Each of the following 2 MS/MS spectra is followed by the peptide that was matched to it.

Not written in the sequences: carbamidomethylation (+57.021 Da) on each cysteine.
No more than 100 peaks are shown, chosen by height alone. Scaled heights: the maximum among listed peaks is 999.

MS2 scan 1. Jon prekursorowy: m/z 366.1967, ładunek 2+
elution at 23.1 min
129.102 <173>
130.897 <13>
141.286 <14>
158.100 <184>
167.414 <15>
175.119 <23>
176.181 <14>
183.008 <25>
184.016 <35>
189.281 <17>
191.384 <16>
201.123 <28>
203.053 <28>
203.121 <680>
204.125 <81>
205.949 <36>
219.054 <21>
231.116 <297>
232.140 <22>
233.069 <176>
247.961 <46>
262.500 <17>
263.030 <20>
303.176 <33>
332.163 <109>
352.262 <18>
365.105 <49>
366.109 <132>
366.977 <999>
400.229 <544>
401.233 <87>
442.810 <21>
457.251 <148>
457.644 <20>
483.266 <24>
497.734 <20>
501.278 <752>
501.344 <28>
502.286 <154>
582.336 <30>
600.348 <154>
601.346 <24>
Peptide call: MVTPAGR, very high
Precursor mass error: -1.0 ppm | Matched intensity: 57% | Precursor neutral mass: 730.379 Da
Peaks accounted for: 175.119 [y1] | 201.123 [internal VT] | 203.121 [a2] | 204.125 [a2 M+1] | 231.116 [b2] | 232.140 [y2] | 303.176 [y3] | 332.163 [b3] | 400.229 [y4] | 401.233 [y4 M+1] | 483.266 [y5-H2O] | 501.278 [y5] | 502.286 [y5 M+1] | 582.336 [y6-H2O] | 600.348 [y6] | 601.346 [y6 M+1]

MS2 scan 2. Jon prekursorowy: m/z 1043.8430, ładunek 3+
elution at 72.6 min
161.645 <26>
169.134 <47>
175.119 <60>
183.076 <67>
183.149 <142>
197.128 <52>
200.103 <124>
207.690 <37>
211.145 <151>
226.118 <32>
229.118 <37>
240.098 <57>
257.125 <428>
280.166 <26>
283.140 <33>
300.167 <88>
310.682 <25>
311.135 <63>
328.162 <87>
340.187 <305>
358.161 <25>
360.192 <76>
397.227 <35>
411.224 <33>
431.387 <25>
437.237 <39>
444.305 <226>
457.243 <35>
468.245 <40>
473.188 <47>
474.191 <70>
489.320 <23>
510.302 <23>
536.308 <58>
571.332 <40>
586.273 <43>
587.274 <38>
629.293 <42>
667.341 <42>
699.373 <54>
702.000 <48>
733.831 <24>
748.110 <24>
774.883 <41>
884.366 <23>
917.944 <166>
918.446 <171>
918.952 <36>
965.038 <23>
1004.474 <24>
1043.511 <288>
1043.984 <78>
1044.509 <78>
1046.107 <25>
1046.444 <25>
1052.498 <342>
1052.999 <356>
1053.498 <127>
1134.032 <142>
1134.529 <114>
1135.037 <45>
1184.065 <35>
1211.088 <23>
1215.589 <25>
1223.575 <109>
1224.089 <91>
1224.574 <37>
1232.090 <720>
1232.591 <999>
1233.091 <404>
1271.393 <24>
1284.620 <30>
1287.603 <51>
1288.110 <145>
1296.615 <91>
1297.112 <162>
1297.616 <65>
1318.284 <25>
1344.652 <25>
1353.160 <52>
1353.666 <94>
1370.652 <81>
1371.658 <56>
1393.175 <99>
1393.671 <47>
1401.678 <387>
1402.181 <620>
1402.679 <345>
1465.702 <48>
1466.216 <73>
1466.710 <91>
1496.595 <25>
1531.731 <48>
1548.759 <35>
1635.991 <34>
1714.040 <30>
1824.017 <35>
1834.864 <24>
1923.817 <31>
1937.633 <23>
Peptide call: AQGAPLEPVYPGDNATPEQMAQYAADLRR, very high
Precursor mass error: +2.8 ppm | Matched intensity: 83% | Precursor neutral mass: 3128.507 Da
Peaks accounted for: 169.134 [internal PV-CO] | 175.119 [y1] | 183.076 [b2-NH3] | 183.149 [internal PL-CO] | 197.128 [internal PV] | 200.103 [b2] | 211.145 [internal PL] | 226.118 [internal GAP] | 229.118 [internal DL] | 240.098 [b3-NH3] | 257.125 [b3] | 280.166 [y4^2] | 300.167 [a4] | 311.135 [b4-NH3] | 328.162 [b4] | 340.187 [internal PLE] | 360.192 [internal PVY] | 411.224 [internal APLE] | 437.237 [internal PLEP] | 444.305 [y3] | 457.243 [internal PVYP] | 536.308 [internal PLEPV] | 629.293 [internal PVYPGD] | 667.341 [b7] | 699.373 [internal PLEPVY] | 774.883 [y13^2] | 917.944 [y16^2] | 918.446 [y16^2 M+1] | 918.952 [y16^2 M+2] | 1052.498 [y19^2] | 1052.999 [y19^2 M+1] | 1053.498 [y19^2 M+2] | 1134.032 [y20^2] | 1134.529 [y20^2 M+1] | 1135.037 [y20^2 M+2] | 1223.575 [y22-NH3^2] | 1232.090 [y22^2] | 1232.591 [y22^2 M+1] | 1233.091 [y22^2 M+2] | 1287.603 [y23-H2O^2] | 1288.110 [y23-H2O^2 M+1] | 1296.615 [y23^2] | 1297.112 [y23^2 M+1] | 1297.616 [y23^2 M+2] | 1344.652 [y24-NH3^2] | 1353.160 [y24^2] | 1353.666 [y24^2 M+1] | 1393.175 [y25-NH3^2] | 1393.671 [y25-NH3^2 M+1] | 1401.678 [y25^2] | 1402.181 [y25^2 M+1] | 1402.679 [y25^2 M+2] | 1465.702 [y27^2] | 1466.216 [y27^2 M+1] | 1466.710 [y27^2 M+2] | 1531.731 [y13-NH3] | 1548.759 [y13]

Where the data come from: The specimen is from Homo sapiens. Fragmentation | HCD.